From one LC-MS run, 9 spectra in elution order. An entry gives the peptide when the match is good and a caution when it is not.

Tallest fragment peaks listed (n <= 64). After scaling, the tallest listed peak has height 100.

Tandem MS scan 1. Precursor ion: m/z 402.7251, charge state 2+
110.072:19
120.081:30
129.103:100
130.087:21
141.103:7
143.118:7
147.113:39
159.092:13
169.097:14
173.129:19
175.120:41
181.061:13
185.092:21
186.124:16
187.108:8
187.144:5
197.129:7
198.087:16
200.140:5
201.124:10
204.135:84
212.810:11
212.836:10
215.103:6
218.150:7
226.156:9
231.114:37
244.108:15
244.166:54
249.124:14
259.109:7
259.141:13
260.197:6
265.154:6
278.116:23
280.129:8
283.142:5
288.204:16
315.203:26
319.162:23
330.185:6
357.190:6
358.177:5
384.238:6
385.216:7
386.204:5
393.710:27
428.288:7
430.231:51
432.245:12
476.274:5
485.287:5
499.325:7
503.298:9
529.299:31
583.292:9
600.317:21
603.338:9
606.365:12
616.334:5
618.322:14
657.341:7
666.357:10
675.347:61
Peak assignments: 147.113 is y1; 204.135 is y2; 319.162 is y3; 432.245 is y4; 618.322 is y5; 675.347 is y6; 186.124 is b2; 485.287 is b4; 600.317 is b5; 657.341 is b6; 129.103 is y1-18; 130.087 is y1-17; 187.108 is y2-17; 169.097 is b2-17; 583.292 is b5-17; 393.710 is prec-17(2+); 357.190 is int. GWL; 159.092 is immonium W
Leading candidate: KGWLDGK selected as M+1
Conf.: 99%

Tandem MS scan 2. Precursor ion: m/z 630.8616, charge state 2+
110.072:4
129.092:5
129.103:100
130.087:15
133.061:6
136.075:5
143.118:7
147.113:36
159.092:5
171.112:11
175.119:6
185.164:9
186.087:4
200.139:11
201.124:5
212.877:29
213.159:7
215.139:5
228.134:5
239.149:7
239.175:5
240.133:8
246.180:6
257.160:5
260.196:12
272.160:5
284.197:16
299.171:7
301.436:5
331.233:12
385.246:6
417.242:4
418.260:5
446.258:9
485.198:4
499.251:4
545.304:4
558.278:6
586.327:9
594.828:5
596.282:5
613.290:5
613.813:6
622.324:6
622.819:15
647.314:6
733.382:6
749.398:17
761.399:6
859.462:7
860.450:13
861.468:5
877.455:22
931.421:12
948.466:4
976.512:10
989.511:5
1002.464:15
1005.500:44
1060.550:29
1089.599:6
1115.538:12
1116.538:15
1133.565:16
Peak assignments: 147.113 is y1; 586.327 is y5; 749.398 is y6; 877.455 is y7; 976.512 is y8; 1089.599 is y9; 545.304 is y9(2+); 171.112 is b2; 284.197 is b3; 860.450 is b8; 129.103 is y1-18; 130.087 is y1-17; 143.118 is a2; 136.075 is immonium Y
Leading candidate: VALVQYGERPK selected as M+1
Conf.: 99%

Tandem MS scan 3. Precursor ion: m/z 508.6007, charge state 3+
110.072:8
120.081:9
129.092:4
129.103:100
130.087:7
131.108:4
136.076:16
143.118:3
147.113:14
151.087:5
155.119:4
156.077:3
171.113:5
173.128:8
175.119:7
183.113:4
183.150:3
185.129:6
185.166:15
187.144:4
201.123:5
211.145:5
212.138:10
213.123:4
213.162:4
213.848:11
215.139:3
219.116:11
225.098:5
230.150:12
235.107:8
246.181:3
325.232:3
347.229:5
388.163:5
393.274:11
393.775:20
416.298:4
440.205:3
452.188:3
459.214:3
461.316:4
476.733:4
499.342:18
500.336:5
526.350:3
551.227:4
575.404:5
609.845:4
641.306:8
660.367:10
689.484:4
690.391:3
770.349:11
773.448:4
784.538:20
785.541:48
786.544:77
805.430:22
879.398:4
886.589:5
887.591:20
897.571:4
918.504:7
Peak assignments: 147.113 is y1; 416.298 is y3; 660.367 is y5; 773.448 is y6; 225.098 is b2; 388.163 is b3; 551.227 is b4; 129.103 is y1-18; 130.087 is y1-17; 110.072 is immonium H; 136.076 is immonium Y
Leading candidate: SHYYVTIEDLRK
Conf.: 85%

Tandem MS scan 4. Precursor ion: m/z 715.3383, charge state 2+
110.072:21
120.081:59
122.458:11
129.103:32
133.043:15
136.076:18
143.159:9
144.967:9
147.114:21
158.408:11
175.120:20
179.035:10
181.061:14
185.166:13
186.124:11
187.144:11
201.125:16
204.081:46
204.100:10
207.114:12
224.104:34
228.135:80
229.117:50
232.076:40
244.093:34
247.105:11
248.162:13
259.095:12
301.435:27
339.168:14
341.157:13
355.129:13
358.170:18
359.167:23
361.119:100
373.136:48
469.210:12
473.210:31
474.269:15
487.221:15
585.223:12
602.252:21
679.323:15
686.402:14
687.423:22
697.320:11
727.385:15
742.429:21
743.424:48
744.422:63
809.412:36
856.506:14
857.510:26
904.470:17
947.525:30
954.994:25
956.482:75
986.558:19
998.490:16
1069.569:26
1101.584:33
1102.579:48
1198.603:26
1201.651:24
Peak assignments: 147.114 is y1; 248.162 is y2; 809.412 is y7; 956.482 is y8; 1069.569 is y9; 1198.603 is y10; 232.076 is b2; 361.119 is b3; 129.103 is y1-18; 133.043 is a1; 204.081 is a2; 120.081 is immonium F
Leading candidate: C[+57.0215]AEIFTTMEVTK
Conf.: 99%

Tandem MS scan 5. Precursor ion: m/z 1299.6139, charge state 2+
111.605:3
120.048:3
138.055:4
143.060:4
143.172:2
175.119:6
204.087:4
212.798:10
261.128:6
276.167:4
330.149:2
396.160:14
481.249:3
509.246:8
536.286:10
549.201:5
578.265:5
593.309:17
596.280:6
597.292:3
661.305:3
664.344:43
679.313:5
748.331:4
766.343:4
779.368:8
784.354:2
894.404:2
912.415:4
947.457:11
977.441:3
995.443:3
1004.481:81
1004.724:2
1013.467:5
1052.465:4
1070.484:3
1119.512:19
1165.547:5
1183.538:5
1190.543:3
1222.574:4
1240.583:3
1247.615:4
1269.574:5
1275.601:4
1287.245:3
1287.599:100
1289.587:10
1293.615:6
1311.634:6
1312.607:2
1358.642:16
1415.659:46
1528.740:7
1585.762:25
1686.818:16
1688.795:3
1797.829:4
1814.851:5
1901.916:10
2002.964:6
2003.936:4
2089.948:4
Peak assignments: 175.119 is y1; 276.167 is y2; 536.286 is y4; 593.309 is y5; 664.344 is y6; 779.368 is y7; 947.457 is y9; 1004.481 is y10; 1119.512 is y11; 1190.543 is y12; 1287.599 is y13; 1358.642 is y14; 1415.659 is y15; 1528.740 is y16; 1585.762 is y17; 1686.818 is y18; 1814.851 is y19; 1901.916 is y20; 2002.964 is y21; 2089.948 is y22; 396.160 is b3; 509.246 is b4; 596.280 is b5; 784.354 is b7; 912.415 is b8; 1013.467 is b9; 1070.484 is b10; 1240.583 is b12; 1311.634 is b13; 1269.574 is y13-18; 1797.829 is y19-17; 578.265 is b5-18; 679.313 is b6-18; 766.343 is b7-18; 894.404 is b8-18; 995.443 is b9-18; 1052.465 is b10-18; 1165.547 is b11-18; 1222.574 is b12-18; 1293.615 is b13-18; 481.249 is a4; 261.128 is int. M[+15.9949]L
Leading candidate: TFM[+15.9949]LSTSQTGLGAPAN[+0.9840]GPADAGPYTR
Conf.: 99%

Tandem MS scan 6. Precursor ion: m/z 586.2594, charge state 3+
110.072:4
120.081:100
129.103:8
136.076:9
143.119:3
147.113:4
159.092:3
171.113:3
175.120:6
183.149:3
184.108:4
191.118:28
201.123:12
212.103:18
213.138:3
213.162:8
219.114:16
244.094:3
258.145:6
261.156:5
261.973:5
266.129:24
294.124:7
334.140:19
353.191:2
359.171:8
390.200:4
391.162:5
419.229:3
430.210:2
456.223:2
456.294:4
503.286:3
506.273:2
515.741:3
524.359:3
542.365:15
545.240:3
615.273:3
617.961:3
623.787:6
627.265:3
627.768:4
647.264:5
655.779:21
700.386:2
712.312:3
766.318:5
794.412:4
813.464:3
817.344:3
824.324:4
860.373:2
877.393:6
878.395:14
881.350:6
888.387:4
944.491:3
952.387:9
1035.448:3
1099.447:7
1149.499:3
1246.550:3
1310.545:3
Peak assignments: 147.113 is y1; 456.223 is y3; 766.318 is y5; 881.350 is y6; 952.387 is y7; 1099.447 is y8; 1310.545 is y10; 655.779 is y10(2+); 712.312 is y11(2+); 219.114 is b2; 334.140 is b3; 129.103 is y1-18; 817.344 is y6-64; 888.387 is y7-64; 1035.448 is y8-64; 1149.499 is y9-64; 1246.550 is y10-64; 647.264 is y10-17(2+); 191.118 is a2; 184.108 is int. PN-28; 212.103 is int. PN; 359.171 is int. PNF; 430.210 is int. PNFA; 545.240 is int. PNFAD; 110.072 is immonium H; 120.081 is immonium F; 136.076 is immonium Y
Leading candidate: FADLPNFADYM[+15.9949]H[+57.0215]DK
Conf.: 50%
Alternative assignments: FADLPNFADYM[+15.9949]HD[+57.0215]K (20%)
Localization is not certain.

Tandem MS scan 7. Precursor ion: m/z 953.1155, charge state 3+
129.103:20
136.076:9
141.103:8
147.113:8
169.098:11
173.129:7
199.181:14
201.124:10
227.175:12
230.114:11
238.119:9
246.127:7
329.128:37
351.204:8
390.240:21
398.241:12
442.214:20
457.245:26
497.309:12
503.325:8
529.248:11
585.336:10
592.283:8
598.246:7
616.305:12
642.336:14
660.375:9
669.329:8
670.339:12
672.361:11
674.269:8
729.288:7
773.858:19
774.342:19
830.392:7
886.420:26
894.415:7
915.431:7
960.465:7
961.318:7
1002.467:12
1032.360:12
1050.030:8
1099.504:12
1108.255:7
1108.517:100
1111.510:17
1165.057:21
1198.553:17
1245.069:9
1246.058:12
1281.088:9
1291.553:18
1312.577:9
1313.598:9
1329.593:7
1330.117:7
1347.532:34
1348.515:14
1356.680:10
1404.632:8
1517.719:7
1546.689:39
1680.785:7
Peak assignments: 592.283 is y5; 1111.510 is y9; 1312.577 is y11; 1546.689 is y13; 773.858 is y13(2+); 830.392 is y14(2+); 1108.517 is y20(2+); 1165.057 is y21(2+); 1245.069 is y22(2+); 886.420 is y24(3+); 915.431 is y25(3+); 201.124 is b2; 529.248 is b5; 642.336 is b6; 1198.553 is b12; 1002.467 is b19(2+); 1313.598 is b24(2+); 1099.504 is y20-18(2+); 351.204 is b4-18; 173.129 is a2; 329.128 is int. PAC[+57.0215]; 442.214 is int. PAC[+57.0215]L; 136.076 is immonium Y
Leading candidate: ISPAC[+57.0215]LPDSGSILPHNSPC[+57.0215]YVTGW[+15.9949]GR
Conf.: 35%

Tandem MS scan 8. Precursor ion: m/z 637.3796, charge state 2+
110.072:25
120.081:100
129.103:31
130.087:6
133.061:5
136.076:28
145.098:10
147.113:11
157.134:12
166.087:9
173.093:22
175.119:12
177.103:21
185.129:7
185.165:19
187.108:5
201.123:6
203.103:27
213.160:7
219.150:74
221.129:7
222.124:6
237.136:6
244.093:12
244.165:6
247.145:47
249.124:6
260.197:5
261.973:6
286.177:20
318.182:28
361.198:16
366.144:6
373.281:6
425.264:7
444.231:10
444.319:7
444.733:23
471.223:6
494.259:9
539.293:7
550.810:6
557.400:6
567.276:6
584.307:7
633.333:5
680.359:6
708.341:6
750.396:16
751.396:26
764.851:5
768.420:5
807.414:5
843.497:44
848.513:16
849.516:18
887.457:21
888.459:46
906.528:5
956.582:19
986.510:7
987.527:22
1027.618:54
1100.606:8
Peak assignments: 147.113 is y1; 260.197 is y2; 373.281 is y3; 444.319 is y4; 557.400 is y5; 843.497 is y8; 956.582 is y9; 1027.618 is y10; 247.145 is b2; 318.182 is b3; 129.103 is y1-18; 130.087 is y1-17; 219.150 is a2; 120.081 is immonium F
Leading candidate: FVALGNDIALIK
Conf.: 99%

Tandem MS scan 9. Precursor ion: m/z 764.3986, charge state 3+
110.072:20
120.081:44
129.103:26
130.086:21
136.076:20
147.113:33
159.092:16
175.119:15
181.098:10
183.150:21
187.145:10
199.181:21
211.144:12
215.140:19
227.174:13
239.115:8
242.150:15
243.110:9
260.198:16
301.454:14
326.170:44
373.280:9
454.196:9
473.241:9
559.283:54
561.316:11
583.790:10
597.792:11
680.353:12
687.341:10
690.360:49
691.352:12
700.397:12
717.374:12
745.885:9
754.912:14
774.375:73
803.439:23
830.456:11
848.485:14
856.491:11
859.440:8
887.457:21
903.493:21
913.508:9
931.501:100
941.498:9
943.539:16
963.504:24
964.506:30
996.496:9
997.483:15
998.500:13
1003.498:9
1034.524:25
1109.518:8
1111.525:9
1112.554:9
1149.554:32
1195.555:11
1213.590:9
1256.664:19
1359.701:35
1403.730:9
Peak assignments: 175.119 is y1; 559.283 is y5; 687.341 is y6; 774.375 is y7; 887.457 is y8; 1034.524 is y9; 1149.554 is y10; 1359.701 is y12; 680.353 is y12(2+); 561.316 is b5; 690.360 is b6; 803.439 is b7; 931.501 is b8; 1256.664 is b11; 1403.730 is b12; 183.150 is int. PL-28; 211.144 is int. PL; 242.150 is int. LQ; 326.170 is int. PLD; 473.241 is int. PLDF; 120.081 is immonium F; 136.076 is immonium Y
Leading candidate: RLYGAELQPLDFISQPEASR selected as M+1
Conf.: 99%

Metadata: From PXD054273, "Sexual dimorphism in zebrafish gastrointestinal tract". Derived from Danio rerio. Sample details: material: gastrointestinal tract. Protease: trypsin. How were the spectra acquired? On Q Exactive HF, using HCD.